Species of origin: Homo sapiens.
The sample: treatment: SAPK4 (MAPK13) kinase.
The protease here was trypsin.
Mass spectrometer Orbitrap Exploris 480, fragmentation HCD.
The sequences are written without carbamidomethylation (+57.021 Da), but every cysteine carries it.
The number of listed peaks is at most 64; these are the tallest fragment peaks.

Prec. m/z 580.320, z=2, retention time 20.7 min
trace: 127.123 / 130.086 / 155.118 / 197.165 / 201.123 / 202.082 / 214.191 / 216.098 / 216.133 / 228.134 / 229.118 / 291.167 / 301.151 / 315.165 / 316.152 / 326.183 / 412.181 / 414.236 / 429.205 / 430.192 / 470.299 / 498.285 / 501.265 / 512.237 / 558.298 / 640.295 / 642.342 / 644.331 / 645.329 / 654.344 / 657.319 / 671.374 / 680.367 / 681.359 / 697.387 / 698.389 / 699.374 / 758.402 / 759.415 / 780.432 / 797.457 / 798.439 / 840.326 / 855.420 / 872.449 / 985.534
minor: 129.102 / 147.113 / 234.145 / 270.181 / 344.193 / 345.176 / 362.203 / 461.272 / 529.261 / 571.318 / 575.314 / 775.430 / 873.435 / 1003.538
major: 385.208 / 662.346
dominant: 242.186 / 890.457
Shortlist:
1) K[+27.9949]LDLSNVQSK [85%]
2) other [15%]
Modifications: formylation on K1
Formula: C49H86N14O18
Matched intensity: 87%
Bond coverage: 9 of 9
Source protein: Microtubule-associated protein tau (MAPT, P10636)
Protein positions: 598-607
Organism: Homo sapiens
Residues whose order the peaks leave open: none
Marked peaks: a2 = 242.19; y8 = 890.46; y6 = 662.35; b3 = 385.21; b2 = 270.18; y7 = 775.43; a1 = 129.10; y3 = 362.20; y2 = 234.15; y9 = 1003.54; y3-NH3 = 345.18; y3-H2O = 344.19; y5 = 575.31; parent-H2O++ = 571.32; y4 = 461.27; y1 = 147.11; y8-NH3 = 873.44; y8-H2O = 872.45; int(SNV) = 301.15; int(SN) = 202.08; int(DLSN) = 430.19; int(LD) = 229.12; int(LS) = 201.12; y1-NH3 = 130.09; y2-H2O = 216.13; int(LSN) = 315.17; int(VQ) = 228.13; int(LSNV) = 414.24; b6-H2O = 681.36; int(QS) = 216.10; b7 = 798.44; int(DLS) = 316.15; y6-H2O = 644.33; y7-NH3 = 758.40; b7-H2O = 780.43; y9-H2O = 985.53